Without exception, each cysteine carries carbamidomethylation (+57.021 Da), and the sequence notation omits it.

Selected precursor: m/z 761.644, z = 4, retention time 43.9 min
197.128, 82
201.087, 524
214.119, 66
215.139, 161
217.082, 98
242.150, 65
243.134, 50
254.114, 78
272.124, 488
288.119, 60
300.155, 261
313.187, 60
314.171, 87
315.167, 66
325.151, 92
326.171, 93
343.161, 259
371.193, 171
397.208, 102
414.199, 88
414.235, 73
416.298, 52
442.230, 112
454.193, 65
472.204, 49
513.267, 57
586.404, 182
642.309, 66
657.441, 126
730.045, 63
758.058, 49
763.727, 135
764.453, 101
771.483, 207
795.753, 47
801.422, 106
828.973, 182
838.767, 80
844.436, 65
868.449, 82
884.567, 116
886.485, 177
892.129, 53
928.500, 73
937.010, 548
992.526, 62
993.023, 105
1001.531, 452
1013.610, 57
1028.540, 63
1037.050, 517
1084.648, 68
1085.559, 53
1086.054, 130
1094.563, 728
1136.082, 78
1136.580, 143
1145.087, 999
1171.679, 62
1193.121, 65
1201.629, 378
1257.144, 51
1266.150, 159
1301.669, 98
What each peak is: {"416.298": "y3", "586.404": "y5", "657.441": "y6", "771.483": "y7", "884.567": "y8", "1013.610": "y9", "1084.648": "y10", "1171.679": "y11", "764.453": "y14²⁺", "828.973": "y15²⁺", "886.485": "y16²⁺", "937.010": "y17²⁺", "1001.531": "y18²⁺", "1037.050": "y19²⁺", "1094.563": "y20²⁺", "730.045": "y20³⁺", "1145.087": "y21²⁺", "763.727": "y21³⁺", "1201.629": "y22²⁺", "801.422": "y22³⁺", "1266.150": "y23²⁺", "844.436": "y23³⁺", "1301.669": "y24²⁺", "300.155": "b3", "371.193": "b4", "442.230": "b5", "513.267": "b6", "642.309": "b7", "928.500": "y17-NH3²⁺", "992.526": "y18-H2O²⁺", "993.023": "y18-NH3²⁺", "1028.540": "y19-NH3²⁺", "1085.559": "y20-H2O²⁺", "1086.054": "y20-NH3²⁺", "1136.082": "y21-H2O²⁺", "1136.580": "y21-NH3²⁺", "1193.121": "y22-NH3²⁺", "1257.144": "y23-H2O²⁺", "414.235": "a5", "197.128": "int. LT-H2O", "201.087": "int. AE", "214.119": "int. AAA", "215.139": "int. LT", "217.082": "int. TD", "242.150": "int. AGI", "243.134": "int. EL", "254.114": "int. AEA-H2O", "272.124": "int. AEA", "288.119": "int. TDA", "314.171": "int. AEL", "343.161": "int. AEAA"}
Matches:
* VAEAAAELTDAETDESRLSAELNAGILKR - 99%
Molecular formula: C127H215N37O49
Monoisotopic mass: 3042.5469 Da
Share of listed intensity explained: 91%
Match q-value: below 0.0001
Organism: Chaetomium thermophilum
Order not shown by the fragments: V1-E3, S16-L18, G25-I26, L27-R29

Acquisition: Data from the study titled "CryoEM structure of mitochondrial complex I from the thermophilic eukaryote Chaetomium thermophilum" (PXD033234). This one is from Thermochaetoides thermophila. The sample: material: purified mitochondrial complex I. Proteins were proteolysed with trypsin. Measured on Orbitrap Fusion Lumos (HCD).